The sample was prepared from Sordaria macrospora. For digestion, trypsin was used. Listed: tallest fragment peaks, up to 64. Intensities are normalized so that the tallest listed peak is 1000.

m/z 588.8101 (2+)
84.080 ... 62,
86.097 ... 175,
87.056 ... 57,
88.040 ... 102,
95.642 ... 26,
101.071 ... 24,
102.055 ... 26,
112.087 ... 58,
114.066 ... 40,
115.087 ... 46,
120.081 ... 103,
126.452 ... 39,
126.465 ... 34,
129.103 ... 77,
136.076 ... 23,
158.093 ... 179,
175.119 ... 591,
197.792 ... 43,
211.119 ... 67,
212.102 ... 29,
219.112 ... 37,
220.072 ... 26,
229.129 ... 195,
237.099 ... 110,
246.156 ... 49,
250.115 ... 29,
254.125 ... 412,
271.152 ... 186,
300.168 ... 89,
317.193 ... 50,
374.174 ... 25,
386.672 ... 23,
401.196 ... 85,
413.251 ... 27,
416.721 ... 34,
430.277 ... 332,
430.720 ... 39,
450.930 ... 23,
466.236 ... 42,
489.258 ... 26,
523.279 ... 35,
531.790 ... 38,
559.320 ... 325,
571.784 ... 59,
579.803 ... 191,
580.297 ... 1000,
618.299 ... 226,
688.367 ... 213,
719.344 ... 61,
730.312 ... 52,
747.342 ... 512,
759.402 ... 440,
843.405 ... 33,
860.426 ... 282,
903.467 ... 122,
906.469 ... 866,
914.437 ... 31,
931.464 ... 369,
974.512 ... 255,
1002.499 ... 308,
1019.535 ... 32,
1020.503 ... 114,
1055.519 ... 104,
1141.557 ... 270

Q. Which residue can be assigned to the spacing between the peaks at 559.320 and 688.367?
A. Spacing 129.047 -> glutamate (E), residue mass 129.043.

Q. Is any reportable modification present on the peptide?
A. None.

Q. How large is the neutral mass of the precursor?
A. 1175.606 Da, calculated as (m/z − 1.00728) × 2.

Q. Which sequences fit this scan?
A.
#1 NRFAEELAAR (99%)

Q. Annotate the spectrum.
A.
- 86.097: imm. L/I
- 87.056: a1
- 102.055: imm. E
- 112.087: imm. R-NH3
- 120.081: imm. F
- 158.093: y1-NH3
- 175.119: y1
- 219.112: internal FA
- 229.129: y2-NH3
- 246.156: y2
- 254.125: b2-NH3
- 271.152: b2
- 300.168: y3-NH3
- 317.193: y3
- 374.174: b6++
- 401.196: b3-NH3
- 413.251: y4-NH3
- 430.277: y4
- 430.720: b7++
- 466.236: b8++
- 489.258: b4
- 523.279: y9-NH3++
- 531.790: y9++
- 559.320: y5
- 579.803: precursor-H2O++
- 580.297: precursor-NH3++
- 618.299: b5
- 688.367: y6
- 719.344: a6
- 730.312: b6-NH3
- 747.342: b6
- 759.402: y7
- 843.405: b7-NH3
- 860.426: b7
- 903.467: a8
- 906.469: y8
- 914.437: b8-NH3
- 931.464: b8
- 974.512: a9
- 1002.499: b9

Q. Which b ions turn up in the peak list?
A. b2, b4, b5, b6, b7, b8 and b9.

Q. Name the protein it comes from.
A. ubiquitinyl hydrolase 1 (SMACR_02643, A0A8S9A397), residues 571 to 580.

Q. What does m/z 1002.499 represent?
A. m/z 1002.499 corresponds to b9, i.e. the first 9 residues (NRFAEELAA), charge 1+.

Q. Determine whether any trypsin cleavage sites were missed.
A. n = 1; after R2.